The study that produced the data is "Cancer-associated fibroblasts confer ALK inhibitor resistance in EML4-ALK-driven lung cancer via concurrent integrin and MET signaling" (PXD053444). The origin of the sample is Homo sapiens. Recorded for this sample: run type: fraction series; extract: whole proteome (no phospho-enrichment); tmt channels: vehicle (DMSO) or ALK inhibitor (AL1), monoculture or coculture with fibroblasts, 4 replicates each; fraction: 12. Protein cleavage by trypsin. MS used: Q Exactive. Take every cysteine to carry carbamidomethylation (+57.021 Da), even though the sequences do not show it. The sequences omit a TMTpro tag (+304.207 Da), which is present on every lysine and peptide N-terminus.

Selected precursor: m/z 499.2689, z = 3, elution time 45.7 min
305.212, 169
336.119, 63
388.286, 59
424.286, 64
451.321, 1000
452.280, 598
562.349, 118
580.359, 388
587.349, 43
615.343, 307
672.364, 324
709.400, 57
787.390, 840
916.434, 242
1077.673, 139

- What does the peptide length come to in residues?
  Number of residues: 7.

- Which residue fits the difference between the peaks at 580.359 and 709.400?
  The spacing comes out at 129.041. That corresponds to glutamate (E), residue mass 129.043.

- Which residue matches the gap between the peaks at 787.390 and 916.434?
  Subtraction gives 129.044, which matches the residue mass of glutamate (E) (129.043).

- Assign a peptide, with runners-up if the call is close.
  FYGDEEK, near certain, 99%

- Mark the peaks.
  m/z 305.212: cleaved tag
m/z 336.119: internal YGD
m/z 424.286: a1
m/z 451.321: y1
m/z 452.280: b1
m/z 562.349: y2-H2O
m/z 580.359: y2
m/z 587.349: a2
m/z 615.343: b2
m/z 672.364: b3
m/z 709.400: y3
m/z 787.390: b4
m/z 916.434: b5

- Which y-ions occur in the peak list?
  y1, y2 and y3.